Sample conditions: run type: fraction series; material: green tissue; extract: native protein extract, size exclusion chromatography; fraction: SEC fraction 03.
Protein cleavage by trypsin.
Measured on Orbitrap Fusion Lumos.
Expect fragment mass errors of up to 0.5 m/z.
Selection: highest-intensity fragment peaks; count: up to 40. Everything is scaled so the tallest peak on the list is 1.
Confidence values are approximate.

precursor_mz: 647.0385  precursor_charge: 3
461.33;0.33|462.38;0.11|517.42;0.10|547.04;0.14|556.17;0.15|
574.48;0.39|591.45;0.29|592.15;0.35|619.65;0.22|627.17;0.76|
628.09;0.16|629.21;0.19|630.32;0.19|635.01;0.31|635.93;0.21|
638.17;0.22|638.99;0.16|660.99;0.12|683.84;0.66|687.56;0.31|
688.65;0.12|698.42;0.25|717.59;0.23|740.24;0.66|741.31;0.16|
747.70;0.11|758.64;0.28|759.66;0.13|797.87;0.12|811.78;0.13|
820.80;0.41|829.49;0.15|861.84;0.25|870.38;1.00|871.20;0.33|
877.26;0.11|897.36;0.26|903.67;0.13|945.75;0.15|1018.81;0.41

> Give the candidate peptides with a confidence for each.
SIVYRPPPSLAAILDAQK
Estimated confidence: 0.99

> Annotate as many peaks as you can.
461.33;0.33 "y4+"|462.38;0.11 "y4+ isotope"|517.42;0.10 "?"|547.04;0.14 "b10-H2O++"|556.17;0.15 "b10++"|
574.48;0.39 "y5+"|591.45;0.29 "b11++"|592.15;0.35 "?"|619.65;0.22 "?"|627.17;0.76 "b12++"|
628.09;0.16 "?"|629.21;0.19 "?"|630.32;0.19 "?"|635.01;0.31 "?"|635.93;0.21 "?"|
638.17;0.22 "?"|638.99;0.16 "?"|660.99;0.12 "y13++"|683.84;0.66 "b13++"|687.56;0.31 "y6+"|
688.65;0.12 "y6+ isotope"|698.42;0.25 "?"|717.59;0.23 "?"|740.24;0.66 "b14++"|741.31;0.16 "?"|
747.70;0.11 "?"|758.64;0.28 "y7+"|759.66;0.13 "y7+ isotope"|797.87;0.12 "b15++"|811.78;0.13 "?"|
820.80;0.41 "y15++"|829.49;0.15 "y8+"|861.84;0.25 "?"|870.38;1.00 "y16++"|871.20;0.33 "?"|
877.26;0.11 "?"|897.36;0.26 "b17++"|903.67;0.13 "?"|945.75;0.15 "?"|1018.81;0.41 "?"